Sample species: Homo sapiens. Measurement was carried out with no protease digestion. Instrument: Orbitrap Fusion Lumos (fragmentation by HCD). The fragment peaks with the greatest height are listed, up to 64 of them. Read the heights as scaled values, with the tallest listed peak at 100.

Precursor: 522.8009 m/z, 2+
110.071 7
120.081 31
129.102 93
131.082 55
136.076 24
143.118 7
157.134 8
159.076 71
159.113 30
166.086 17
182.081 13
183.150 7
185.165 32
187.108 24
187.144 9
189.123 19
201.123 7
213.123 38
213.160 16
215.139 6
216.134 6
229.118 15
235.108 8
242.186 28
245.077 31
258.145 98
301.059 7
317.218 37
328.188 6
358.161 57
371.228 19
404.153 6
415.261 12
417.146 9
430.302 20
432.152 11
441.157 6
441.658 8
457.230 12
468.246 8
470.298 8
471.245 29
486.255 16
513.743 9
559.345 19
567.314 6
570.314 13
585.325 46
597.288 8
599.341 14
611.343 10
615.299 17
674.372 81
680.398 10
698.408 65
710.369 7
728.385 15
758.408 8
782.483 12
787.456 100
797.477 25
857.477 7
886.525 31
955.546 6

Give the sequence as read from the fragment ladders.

In neutral form, the 2+ precursor at m/z 522.8009 has a mass of 1043.587 Da.

The y series goes from the C-terminus, and its starting value is water plus a proton (19.018):
y2 189.123: +170.105 = a gap (could be A + V, or G + L/I, in either order)
y3 317.218: +128.095 = K
y4 430.302: +113.084 = L/I
y5 559.345: +129.043 = E
y6 674.372: +115.027 = D
y7 787.456: +113.084 = L/I
y8 886.525: +99.069 = V
Going from the last y ion to the whole peptide (MH+): 158.07 = a gap (could be A + S, or G + T, in either order)

The b ions, taken from the N-terminus, build up from a proton (1.007):
b2 159.076: +158.069 = a gap (could be A + S, or G + T, in either order)
b3 258.145: +99.069 = V
b4 371.228: +113.083 = L/I
b5 486.255: +115.027 = D
b6 615.299: +129.044 = E
b7 728.385: +113.086 = L/I
b9 955.546: +227.161 = a gap (could be K + V, in either order)
Delta (MH+ - H2O - last b): 71.04 = A

From b 955.546, y 189.123 and the neutral mass: 99.07 = V

So far the sequence reads {158.069}VLDELKVA, with masses in place of the unread parts. Leu and Ile weigh the same, so both are written L.

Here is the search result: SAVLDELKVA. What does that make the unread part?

- SA: calculated 158.069, observed 158.069
Total: 1043.586 Da calculated, 1043.587 Da from the precursor.

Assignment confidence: 0.99
Ions assigned: [(787.46, "y7"), (258.15, "b3"), (674.37, "y6"), (159.08, "b2"), (358.16, "LDE internal"), (131.08, "a2"), (317.22, "y3"), (185.17, "VL-CO internal"), (245.08, "DE internal"), (886.53, "y8"), (471.25, "LDEL internal"), (242.19, "LK internal"), (430.30, "y4"), (371.23, "b4"), (189.12, "y2"), (559.35, "y5"), (615.30, "b6"), (213.16, "VL internal"), (486.26, "b5"), (229.12, "LD internal"), (728.39, "b7"), (457.23, "VLDE internal"), (597.29, "b6-H2O"), (468.25, "b5-H2O"), (470.30, "ELKV internal"), (201.12, "LD-CO internal"), (710.37, "b7-H2O"), (328.19, "VLD internal"), (955.55, "b9")]